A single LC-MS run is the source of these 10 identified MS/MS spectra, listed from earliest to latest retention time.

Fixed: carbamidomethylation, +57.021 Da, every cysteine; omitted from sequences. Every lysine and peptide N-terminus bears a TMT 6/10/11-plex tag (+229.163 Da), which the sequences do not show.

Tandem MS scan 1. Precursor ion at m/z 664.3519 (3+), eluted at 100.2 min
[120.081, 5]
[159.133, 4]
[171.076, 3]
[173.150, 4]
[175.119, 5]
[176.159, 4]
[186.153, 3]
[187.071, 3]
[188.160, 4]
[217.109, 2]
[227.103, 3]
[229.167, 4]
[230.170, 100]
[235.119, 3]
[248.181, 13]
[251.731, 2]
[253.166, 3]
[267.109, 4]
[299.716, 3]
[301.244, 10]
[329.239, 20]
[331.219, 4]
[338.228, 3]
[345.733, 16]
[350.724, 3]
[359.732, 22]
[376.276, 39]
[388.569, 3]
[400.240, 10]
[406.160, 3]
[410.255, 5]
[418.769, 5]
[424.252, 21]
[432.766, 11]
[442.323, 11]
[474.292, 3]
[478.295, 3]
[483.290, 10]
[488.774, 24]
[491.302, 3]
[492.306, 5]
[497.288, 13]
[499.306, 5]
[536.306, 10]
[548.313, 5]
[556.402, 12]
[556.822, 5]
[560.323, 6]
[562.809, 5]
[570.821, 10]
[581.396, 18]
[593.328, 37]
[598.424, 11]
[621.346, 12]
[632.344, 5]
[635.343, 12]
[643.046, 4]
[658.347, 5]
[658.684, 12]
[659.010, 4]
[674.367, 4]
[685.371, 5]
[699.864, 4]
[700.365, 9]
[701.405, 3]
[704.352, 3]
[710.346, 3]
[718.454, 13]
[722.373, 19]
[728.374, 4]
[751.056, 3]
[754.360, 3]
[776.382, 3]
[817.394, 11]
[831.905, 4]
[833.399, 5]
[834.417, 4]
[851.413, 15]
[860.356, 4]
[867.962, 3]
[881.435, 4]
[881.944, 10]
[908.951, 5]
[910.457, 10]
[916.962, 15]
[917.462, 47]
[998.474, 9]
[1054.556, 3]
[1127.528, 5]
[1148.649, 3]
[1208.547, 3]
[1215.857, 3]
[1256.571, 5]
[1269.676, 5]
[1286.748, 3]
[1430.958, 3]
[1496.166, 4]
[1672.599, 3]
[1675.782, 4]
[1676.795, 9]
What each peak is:
376.276,y1
536.306,y2
593.328,y3
722.373,y4
851.413,y5
998.474,y6
1127.528,y7
1256.571,y8
831.905,y11++
329.239,b1
442.323,b2
598.424,b3
299.716,b3++
432.766,b5++
497.288,b6++
570.821,b7++
1269.676,b8
635.343,b8++
699.864,b9++
728.374,b10++
833.399,y5-H2O
581.396,b3-NH3
718.454,b4-NH3
359.732,b4-NH3++
424.252,b5-NH3++
488.774,b6-NH3++
301.244,a1
658.347,precursor-H2O+++
187.071,int. EG
267.109,int. HE
406.160,int. EEF
120.081,F immonium
230.170,tag ion
Putative peptide: VLRHEEFEEGCK
Reliability: near certain
Other possibilities: none close
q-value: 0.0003

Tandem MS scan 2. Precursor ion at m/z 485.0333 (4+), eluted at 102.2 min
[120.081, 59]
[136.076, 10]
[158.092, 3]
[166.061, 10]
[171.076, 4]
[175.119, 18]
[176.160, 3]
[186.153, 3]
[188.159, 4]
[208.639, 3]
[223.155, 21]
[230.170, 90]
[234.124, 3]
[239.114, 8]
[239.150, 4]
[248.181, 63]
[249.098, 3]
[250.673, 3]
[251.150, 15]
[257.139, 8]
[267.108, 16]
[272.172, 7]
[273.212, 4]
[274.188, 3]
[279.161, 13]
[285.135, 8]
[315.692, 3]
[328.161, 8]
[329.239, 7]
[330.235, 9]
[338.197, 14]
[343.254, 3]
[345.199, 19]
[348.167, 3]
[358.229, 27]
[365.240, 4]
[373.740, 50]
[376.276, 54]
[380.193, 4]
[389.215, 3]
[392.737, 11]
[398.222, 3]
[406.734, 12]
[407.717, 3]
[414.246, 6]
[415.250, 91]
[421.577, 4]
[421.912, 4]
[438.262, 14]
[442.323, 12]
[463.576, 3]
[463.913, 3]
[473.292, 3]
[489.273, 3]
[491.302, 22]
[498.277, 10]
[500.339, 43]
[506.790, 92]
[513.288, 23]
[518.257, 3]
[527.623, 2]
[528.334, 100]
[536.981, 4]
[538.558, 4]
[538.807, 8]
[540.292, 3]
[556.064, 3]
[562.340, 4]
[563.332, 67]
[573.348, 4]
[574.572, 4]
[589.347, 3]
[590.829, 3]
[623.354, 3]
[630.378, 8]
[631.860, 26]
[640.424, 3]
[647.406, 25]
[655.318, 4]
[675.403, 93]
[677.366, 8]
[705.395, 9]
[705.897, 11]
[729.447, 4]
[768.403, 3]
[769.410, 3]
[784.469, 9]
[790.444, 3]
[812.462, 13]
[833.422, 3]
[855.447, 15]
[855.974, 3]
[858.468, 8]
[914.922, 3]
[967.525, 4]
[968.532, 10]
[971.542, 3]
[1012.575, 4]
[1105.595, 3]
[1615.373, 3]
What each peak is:
376.276,y1
491.302,y2
647.406,y3
373.740,y4++
438.262,y5++
1012.575,y6
506.790,y6++
338.197,y6+++
563.332,y7++
631.860,y8++
421.577,y8+++
705.395,y9++
790.444,y11++
358.229,b1
415.250,b2
528.334,b3
675.403,b4
812.462,b5
406.734,b5++
473.292,y2-H2O
630.378,y3-NH3
315.692,y3-NH3++
729.447,y4-NH3
498.277,y6-NH3++
623.354,y8-NH3++
398.222,b2-NH3
330.235,a1
500.339,a3
784.469,a5
223.155,int. HI-CO
239.114,int. HE-CO
249.098,int. HE-H2O
251.150,int. HI
257.139,int. FH-CO
267.108,int. HE
285.135,int. FH
380.193,int. IHE
120.081,F immonium
230.170,tag ion
421.912,y8+++ M+1
705.897,y9++ M+1
Putative peptide: QGIFHIHEVRDK
Reliability: near certain
Other possibilities: none close
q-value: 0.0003; From protein: Acyl-coenzyme A thioesterase 9, mitochondrial (ACOT9, Q9Y305)

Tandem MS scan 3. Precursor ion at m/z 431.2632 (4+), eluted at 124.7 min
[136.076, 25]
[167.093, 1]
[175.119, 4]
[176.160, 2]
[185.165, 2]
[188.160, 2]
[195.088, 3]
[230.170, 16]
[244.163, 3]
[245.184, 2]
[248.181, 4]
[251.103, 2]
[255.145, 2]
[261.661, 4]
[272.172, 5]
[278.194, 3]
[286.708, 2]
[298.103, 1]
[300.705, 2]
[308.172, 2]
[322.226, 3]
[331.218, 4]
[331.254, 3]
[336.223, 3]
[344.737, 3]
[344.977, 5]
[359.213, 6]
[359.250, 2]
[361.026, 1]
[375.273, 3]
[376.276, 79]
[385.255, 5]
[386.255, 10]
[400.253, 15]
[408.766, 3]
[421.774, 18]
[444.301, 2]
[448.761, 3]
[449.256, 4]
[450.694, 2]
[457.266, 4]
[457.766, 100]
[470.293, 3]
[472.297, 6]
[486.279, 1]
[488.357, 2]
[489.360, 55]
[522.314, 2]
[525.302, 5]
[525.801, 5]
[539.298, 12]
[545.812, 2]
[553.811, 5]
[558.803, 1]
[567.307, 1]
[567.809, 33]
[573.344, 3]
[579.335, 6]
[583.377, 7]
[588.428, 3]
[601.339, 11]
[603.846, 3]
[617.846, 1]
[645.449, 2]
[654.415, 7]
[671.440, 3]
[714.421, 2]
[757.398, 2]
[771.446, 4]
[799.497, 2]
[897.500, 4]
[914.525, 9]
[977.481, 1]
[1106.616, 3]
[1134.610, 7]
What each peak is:
376.276,y1
489.360,y2
245.184,y2++
588.428,y3
645.449,y4
244.163,b2++
300.705,b3++
671.440,b4
336.223,b4++
799.497,b5
400.253,b5++
914.525,b6
457.766,b6++
539.298,b7++
1134.610,b8
567.809,b8++
359.250,y1-NH3
470.293,b2-NH3
583.377,b3-NH3
654.415,b4-NH3
897.500,b6-NH3
448.761,b6-H2O++
449.256,b6-NH3++
558.803,b8-H2O++
1106.616,a8
136.076,Y immonium
230.170,tag ion
Putative peptide: RTIAQDYGVLK
Reliability: near certain
Other possibilities: none close
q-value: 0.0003; From protein: Peroxiredoxin-1 (PRDX1, Q06830)
Probably mixed in: ELELGHLPR, 3+, precursor 431.59. Ions: y1 175.119, y2 272.172, y3 385.255, b2 472.297, y4 522.314, y5 579.335, b3 601.339, b4 714.421, b5 771.446

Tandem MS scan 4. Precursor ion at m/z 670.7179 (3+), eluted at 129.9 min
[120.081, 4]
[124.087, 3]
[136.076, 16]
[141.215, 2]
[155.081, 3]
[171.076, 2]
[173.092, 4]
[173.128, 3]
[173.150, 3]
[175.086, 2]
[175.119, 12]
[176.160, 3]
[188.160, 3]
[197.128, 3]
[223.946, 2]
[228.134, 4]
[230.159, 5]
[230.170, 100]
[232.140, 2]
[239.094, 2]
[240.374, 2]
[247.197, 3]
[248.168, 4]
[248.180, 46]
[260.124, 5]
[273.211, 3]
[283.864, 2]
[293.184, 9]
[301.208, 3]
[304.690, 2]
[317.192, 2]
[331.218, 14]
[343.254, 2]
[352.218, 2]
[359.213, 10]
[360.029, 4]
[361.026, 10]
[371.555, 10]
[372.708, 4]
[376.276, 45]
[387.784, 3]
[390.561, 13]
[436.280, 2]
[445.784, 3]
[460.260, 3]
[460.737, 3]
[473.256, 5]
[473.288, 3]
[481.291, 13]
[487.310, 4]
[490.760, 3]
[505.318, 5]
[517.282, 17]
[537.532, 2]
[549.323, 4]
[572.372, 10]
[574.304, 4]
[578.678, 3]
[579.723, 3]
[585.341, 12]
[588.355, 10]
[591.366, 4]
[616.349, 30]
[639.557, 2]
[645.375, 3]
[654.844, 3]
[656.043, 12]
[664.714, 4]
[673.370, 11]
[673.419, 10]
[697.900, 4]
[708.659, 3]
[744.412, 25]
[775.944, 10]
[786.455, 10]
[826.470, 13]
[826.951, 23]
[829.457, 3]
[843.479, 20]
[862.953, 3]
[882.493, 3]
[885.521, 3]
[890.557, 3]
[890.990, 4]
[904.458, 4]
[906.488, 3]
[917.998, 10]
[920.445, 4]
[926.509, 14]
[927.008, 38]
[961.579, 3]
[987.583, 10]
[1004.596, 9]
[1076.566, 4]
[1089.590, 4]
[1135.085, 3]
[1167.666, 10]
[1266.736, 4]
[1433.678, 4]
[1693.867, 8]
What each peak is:
376.276,y1
890.557,y6
445.784,y6++
1004.596,y7
1167.666,y8
1266.736,y9
697.900,y10++
775.944,y12++
826.470,y13++
359.213,b1
460.260,b2
517.282,b3
616.349,b4
744.412,b5
843.479,b6
572.372,y3-NH3
673.419,y4-NH3
987.583,y7-NH3
331.218,a1
588.355,a4
664.714,precursor-H2O+++
136.076,Y immonium
230.170,tag ion
Putative peptide: ETGVQVYNSLTGRK
Reliability: near certain
Other possibilities: none close
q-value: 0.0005; From protein: Probable cysteine--tRNA ligase, mitochondrial (CARS2, Q9HA77)

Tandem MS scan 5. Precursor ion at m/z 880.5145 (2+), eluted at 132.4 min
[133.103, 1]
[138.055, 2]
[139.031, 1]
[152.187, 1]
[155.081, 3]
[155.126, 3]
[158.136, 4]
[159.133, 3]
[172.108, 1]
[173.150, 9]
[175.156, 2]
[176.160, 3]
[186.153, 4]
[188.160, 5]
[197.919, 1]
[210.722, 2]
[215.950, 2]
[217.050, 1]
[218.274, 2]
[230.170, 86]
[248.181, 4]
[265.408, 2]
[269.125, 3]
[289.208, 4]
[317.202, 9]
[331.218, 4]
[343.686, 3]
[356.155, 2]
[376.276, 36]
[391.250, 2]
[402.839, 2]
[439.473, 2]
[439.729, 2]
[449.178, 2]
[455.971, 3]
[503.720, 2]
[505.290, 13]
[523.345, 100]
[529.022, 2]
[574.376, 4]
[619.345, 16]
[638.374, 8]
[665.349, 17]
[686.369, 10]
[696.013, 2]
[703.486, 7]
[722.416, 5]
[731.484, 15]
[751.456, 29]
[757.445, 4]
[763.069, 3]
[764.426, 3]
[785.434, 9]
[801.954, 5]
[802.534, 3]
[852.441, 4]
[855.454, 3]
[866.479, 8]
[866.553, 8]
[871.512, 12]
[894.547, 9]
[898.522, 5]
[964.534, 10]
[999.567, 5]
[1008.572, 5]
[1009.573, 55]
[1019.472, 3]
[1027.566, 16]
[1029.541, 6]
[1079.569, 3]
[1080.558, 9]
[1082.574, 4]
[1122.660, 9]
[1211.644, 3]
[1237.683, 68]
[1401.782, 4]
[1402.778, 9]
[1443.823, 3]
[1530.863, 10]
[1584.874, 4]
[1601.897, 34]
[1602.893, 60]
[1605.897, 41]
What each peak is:
376.276,y1
523.345,y2
638.374,y3
751.456,y4
866.479,y5
1029.541,y6
1443.823,y8
722.416,y8++
317.202,b1
731.484,b3
894.547,b4
1009.573,b5
505.290,b5++
1122.660,b6
1237.683,b7
619.345,b7++
289.208,a1
703.486,a3
866.553,a4
871.512,precursor-H2O++
230.170,tag ion
Putative peptide: SGKYDLDFK
Reliability: near certain
Other possibilities: none close
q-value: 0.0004; From protein: Alpha-enolase (ENO1, P06733)

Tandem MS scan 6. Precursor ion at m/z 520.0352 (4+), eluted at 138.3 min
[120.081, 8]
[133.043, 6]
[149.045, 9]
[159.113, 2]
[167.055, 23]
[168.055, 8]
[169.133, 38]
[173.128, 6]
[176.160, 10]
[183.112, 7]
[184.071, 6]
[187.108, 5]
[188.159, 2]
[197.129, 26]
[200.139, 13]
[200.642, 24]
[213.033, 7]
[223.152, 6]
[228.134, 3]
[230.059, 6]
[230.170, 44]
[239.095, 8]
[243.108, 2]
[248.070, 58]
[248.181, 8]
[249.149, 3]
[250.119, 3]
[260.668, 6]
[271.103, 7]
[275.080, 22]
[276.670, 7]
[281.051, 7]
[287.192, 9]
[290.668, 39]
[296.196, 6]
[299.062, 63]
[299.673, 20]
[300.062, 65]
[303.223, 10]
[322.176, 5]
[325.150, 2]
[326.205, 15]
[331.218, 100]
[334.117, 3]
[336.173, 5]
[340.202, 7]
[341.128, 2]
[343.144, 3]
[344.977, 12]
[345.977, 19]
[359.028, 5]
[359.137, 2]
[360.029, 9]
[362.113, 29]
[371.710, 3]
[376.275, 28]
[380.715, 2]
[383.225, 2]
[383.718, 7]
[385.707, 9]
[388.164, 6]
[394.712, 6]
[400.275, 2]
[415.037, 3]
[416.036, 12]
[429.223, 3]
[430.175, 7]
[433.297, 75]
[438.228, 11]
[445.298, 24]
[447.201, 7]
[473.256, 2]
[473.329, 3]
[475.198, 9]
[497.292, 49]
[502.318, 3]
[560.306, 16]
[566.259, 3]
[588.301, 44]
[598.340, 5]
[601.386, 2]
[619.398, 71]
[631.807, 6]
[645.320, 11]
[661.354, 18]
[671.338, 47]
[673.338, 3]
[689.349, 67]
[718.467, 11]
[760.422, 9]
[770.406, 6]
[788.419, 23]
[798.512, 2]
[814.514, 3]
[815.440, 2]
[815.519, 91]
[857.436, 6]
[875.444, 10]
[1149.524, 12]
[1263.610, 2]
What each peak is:
376.275,y1
433.297,y2
260.668,y3++
619.398,y4
718.467,y5
815.519,y6
331.218,b1
588.301,b3
689.349,b4
788.419,b5
875.444,b6
1149.524,b8
502.318,y3-H2O
601.386,y4-H2O
671.338,b4-H2O
770.406,b5-H2O
857.436,b6-H2O
303.223,a1
400.275,a2
560.306,a3
661.354,a4
760.422,a5
159.113,int. VS-CO
169.133,int. PV-CO
187.108,int. VS
197.129,int. PV
200.139,int. NI-CO
228.134,int. NI
230.059,int. SC-H2O
248.070,int. SC
275.080,int. CN
296.196,int. PVV
341.128,int. PCT-H2O
359.137,int. PCT
362.113,int. SCN
388.164,int. CNI
475.198,int. SCNI
133.043,C(cam) immonium
230.170,tag ion
Putative peptide: TPCTVSCNIPVVSGK
Reliability: near certain
Other possibilities: none close
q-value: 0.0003; From protein: Fibrinogen beta chain (FGB, P02675)

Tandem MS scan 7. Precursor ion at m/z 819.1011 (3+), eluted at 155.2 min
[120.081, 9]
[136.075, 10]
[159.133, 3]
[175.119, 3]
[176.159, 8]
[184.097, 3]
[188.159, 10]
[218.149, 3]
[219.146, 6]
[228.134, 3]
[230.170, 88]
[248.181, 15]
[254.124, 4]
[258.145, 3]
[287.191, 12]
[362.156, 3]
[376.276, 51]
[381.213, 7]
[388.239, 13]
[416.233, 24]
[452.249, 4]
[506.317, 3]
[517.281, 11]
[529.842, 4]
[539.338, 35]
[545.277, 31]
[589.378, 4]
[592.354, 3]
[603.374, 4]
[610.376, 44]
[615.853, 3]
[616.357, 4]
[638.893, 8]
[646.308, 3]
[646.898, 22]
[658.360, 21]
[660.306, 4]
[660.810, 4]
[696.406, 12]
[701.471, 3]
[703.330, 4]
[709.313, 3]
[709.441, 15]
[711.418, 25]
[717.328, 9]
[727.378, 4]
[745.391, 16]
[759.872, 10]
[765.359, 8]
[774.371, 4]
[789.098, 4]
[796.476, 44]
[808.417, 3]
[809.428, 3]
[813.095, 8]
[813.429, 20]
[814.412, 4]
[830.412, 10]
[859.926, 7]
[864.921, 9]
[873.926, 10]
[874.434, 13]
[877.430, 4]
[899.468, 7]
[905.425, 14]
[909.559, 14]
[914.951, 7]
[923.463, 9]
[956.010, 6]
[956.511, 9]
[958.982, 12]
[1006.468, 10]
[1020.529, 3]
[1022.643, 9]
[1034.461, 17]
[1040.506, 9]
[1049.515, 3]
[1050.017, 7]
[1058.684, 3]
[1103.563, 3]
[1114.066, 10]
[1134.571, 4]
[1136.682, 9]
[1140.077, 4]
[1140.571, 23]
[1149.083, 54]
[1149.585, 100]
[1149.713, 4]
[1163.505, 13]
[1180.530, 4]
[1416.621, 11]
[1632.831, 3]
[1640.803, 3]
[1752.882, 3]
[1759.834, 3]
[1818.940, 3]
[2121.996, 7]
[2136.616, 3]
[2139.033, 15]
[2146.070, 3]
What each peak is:
376.276,y1
539.338,y2
610.376,y3
709.441,y4
796.476,y5
909.559,y6
1022.643,y7
1136.682,y8
646.898,y9++
711.418,y10++
899.468,y13++
956.010,y14++
1020.529,y15++
287.191,b1
416.233,b2
545.277,b3
658.360,b4
745.391,b5
905.425,b6
1034.461,b7
1163.505,b8
660.306,b9++
717.328,b10++
830.412,b12++
873.926,b13++
923.463,b14++
958.982,b15++
1040.506,b16++
727.378,b5-H2O
1416.621,b10-NH3
765.359,b11-NH3++
864.921,b13-H2O++
914.951,b14-NH3++
388.239,a2
517.281,a3
877.430,a6
1006.468,a7
813.095,precursor-H2O+++
813.429,precursor-NH3+++
228.134,int. NL
258.145,int. SVA
136.075,Y immonium
230.170,tag ion
660.810,b9++ M+1
874.434,b13++ M+1
956.511,y14++ M+1
Putative peptide: GEELSCEERNLLSVAYK
Reliability: near certain
Other possibilities: none close
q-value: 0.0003; From protein: 14-3-3 protein sigma (SFN, P31947)

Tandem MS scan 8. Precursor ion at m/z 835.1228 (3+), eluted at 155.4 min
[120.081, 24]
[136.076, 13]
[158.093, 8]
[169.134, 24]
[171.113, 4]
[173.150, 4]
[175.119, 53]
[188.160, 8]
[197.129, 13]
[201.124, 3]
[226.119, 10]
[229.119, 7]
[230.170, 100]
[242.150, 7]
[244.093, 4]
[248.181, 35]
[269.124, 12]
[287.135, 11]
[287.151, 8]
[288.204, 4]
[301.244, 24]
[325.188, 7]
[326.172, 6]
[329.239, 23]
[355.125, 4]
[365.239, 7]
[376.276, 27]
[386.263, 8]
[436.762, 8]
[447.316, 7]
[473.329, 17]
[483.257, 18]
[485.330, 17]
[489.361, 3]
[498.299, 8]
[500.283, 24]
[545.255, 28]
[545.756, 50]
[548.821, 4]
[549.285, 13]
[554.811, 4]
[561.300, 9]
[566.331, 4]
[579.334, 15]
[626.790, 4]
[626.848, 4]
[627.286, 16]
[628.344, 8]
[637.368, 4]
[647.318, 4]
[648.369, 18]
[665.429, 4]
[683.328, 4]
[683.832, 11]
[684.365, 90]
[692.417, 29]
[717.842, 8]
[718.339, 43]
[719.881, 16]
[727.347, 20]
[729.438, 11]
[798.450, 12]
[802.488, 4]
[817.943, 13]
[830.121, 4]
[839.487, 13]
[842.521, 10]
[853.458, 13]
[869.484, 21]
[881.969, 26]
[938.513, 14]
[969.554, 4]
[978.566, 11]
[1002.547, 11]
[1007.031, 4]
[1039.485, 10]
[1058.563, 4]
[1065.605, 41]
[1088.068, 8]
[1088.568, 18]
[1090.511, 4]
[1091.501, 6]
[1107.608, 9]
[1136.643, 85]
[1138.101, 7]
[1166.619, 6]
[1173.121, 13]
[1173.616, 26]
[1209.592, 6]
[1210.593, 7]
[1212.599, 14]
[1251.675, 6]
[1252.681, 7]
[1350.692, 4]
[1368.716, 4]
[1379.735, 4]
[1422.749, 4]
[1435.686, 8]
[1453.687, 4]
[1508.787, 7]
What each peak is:
175.119,y1
500.283,y4
628.344,y5
798.450,y7
869.484,y8
1065.605,y10
1136.643,y11
1251.675,y12
1379.735,y13
1508.787,y14
1088.068,y19++
329.239,b1
579.334,b3
692.417,b4
839.487,b5
498.299,b6++
1252.681,b8
626.848,b8++
684.365,b9++
719.881,b10++
817.943,b12++
853.458,b13++
881.969,b14++
938.513,b15++
1002.547,b16++
158.093,y1-NH3
287.135,y2-NH3
483.257,y4-NH3
978.566,b6-NH3
1107.608,b7-NH3
1350.692,b9-NH3
301.244,a1
169.134,int. PV-CO
171.113,int. VA
197.129,int. PV
201.124,int. SL
226.119,int. QP
229.119,int. VE
242.150,int. LQ
244.093,int. QD
325.188,int. QPV
326.172,int. PVE
566.331,int. PVAGLQ
120.081,F immonium
136.076,Y immonium
230.170,tag ion
1088.568,y19++ M+1
Putative peptide: VYSLFREQDAPVAGLQPVER
Reliability: near certain
Other possibilities: none close
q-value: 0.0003; From protein: Latent-transforming growth factor beta-binding protein 2 (LTBP2, Q14767)

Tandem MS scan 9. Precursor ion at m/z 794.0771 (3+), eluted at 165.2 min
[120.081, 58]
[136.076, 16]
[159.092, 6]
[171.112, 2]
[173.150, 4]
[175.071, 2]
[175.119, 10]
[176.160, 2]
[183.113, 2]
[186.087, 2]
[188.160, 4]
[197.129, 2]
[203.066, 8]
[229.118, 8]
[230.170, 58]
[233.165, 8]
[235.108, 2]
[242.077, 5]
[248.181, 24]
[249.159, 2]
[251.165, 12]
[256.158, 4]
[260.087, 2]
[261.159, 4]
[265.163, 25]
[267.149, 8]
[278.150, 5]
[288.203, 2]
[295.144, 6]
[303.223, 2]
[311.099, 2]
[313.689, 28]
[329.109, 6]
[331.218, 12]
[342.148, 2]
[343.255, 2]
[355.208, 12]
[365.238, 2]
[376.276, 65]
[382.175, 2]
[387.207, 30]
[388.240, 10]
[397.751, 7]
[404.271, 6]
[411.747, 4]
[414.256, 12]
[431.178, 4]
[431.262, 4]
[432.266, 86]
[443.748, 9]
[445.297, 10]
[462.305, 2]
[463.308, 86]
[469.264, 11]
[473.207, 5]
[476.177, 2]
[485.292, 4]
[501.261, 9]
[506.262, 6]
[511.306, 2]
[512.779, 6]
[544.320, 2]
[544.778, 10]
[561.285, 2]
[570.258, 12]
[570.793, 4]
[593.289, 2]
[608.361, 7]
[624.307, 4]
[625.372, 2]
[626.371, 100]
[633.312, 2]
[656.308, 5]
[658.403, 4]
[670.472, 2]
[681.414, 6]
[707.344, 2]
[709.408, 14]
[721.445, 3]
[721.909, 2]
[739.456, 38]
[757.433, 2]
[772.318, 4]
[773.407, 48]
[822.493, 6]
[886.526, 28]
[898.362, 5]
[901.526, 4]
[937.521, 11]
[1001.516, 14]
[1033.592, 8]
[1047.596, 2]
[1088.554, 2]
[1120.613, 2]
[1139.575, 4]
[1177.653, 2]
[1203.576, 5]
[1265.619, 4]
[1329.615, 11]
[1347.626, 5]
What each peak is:
376.276,y1
463.308,y2
313.689,y3++
739.456,y4
886.526,y5
1033.592,y6
1177.653,y8
331.218,b1
432.266,b2
626.371,b4
773.407,b5
1001.516,b7
1088.554,b8
1203.576,b9
1347.626,b11
445.297,y2-H2O
721.445,y4-H2O
414.256,b2-H2O
511.306,b3-H2O
608.361,b4-H2O
709.408,b5-CH4SO
822.493,b6-CH4SO
937.521,b7-CH4SO
1139.575,b9-CH4SO
1329.615,b11-H2O
303.223,a1
404.271,a2
175.071,int. DS-CO
203.066,int. DS
229.118,int. LD
233.165,int. FL-CO
235.108,int. SF
242.077,int. SDG-H2O
260.087,int. SDG
261.159,int. FL
267.149,int. FF-CO
295.144,int. FF
342.148,int. PPM[Oxidation]
382.175,int. SFF
431.178,int. LDSD
473.207,int. PM[Oxidation]LD
570.258,int. PPM[Oxidation]LD
120.081,F immonium
136.076,Y immonium
230.170,tag ion
Putative peptide: TTPPM[Oxidation]LDSDGSFFLYSK
Reliability: near certain
Other possibilities: none close
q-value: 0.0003

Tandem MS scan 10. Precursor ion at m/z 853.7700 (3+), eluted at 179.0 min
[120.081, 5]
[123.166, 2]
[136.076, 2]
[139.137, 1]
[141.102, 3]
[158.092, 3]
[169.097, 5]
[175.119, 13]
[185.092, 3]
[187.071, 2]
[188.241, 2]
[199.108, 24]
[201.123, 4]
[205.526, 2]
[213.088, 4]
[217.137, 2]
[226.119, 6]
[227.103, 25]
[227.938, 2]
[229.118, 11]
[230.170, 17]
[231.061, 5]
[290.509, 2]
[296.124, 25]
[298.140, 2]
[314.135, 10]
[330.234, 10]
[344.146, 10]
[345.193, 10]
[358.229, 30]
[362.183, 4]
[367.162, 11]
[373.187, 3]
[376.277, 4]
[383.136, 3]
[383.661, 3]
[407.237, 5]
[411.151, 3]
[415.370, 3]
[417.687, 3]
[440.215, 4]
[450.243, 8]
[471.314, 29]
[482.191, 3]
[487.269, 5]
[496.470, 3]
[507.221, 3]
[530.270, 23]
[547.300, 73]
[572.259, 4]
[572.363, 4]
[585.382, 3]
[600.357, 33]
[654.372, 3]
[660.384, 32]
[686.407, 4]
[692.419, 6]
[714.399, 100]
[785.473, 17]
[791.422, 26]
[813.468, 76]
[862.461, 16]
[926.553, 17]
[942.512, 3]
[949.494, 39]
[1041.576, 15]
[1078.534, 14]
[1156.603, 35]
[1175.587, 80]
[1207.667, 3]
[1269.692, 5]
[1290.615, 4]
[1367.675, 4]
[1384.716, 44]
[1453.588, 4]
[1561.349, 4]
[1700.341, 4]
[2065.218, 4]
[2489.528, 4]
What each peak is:
175.119,y1
450.243,y4
547.300,y5
660.384,y6
791.422,y7
862.461,y8
949.494,y9
1078.534,y10
1175.587,y11
1290.615,y12
358.229,b1
471.314,b2
600.357,b3
714.399,b4
813.468,b5
926.553,b6
1041.576,b7
1156.603,b8
1269.692,b9
1384.716,b10
158.092,y1-NH3
362.183,y3-NH3
530.270,y5-NH3
330.234,a1
572.363,a3
686.407,a4
785.473,a5
141.102,int. PA-CO
169.097,int. PA
185.092,int. DP-CO
199.108,int. PE-CO
201.123,int. LD-CO
213.088,int. DP
226.119,int. PAG
227.103,int. PE
229.118,int. LD
231.061,int. DD
296.124,int. PES-H2O
314.135,int. PES
344.146,int. LDD
373.187,int. PAGF
120.081,F immonium
230.170,tag ion
Putative peptide: QLENVLDDLDPESAMLPAGFR
Reliability: near certain
Other possibilities: none close
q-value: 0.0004; From protein: Tropomodulin-2 (TMOD2, Q9NZR1)

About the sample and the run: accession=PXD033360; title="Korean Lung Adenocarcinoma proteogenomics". Taxon: Homo sapiens. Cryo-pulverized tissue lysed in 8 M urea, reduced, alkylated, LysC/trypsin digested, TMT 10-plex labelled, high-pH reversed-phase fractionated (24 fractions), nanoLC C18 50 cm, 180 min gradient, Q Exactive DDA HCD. The sample: material: lung tissue; clinical group: never-smoker lung adenocarcinoma without EGFR or ALK alteration; extract: tryptic peptides, high-pH reversed-phase fraction, global proteome; fraction: 8. Enzymatic digestion was performed using trypsin. Tandem mass spectra were obtained on Q Exactive by means of HCD fragmentation.